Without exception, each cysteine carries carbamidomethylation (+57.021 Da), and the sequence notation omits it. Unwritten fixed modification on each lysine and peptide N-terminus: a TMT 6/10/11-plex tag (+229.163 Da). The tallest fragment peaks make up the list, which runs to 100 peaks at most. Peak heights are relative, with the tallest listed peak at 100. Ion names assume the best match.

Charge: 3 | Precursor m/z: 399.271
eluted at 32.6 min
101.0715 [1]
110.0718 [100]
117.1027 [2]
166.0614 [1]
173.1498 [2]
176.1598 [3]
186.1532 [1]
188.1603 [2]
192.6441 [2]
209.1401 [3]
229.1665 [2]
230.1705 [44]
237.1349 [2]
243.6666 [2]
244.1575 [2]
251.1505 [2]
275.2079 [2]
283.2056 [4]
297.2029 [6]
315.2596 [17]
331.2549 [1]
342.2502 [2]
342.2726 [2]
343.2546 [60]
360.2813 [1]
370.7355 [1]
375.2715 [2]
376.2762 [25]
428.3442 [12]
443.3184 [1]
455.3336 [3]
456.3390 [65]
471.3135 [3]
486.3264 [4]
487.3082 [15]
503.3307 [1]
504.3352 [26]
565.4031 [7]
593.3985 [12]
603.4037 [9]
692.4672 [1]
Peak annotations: 110.0718: imm H, 230.1705: tag ion, 251.1505: internal IH, 297.2029: b3²⁺, 315.2596: a1, 343.2546: b1, 370.7355: y5²⁺, 376.2762: y1, 428.3442: a2, 456.3390: b2, 565.4031: a3, 593.3985: b3, 603.4037: y4
Candidate sequences:
1. IIHAGVK [60%]
Precursor neutral mass: 1194.791 Da

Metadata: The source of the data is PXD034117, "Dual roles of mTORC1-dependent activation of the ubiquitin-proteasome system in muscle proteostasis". Organism(s): Mus musculus. Conditions of this sample: material: skeletal muscle. Protease for the digest: trypsin. What were the spectra measured on? Q Exactive HF.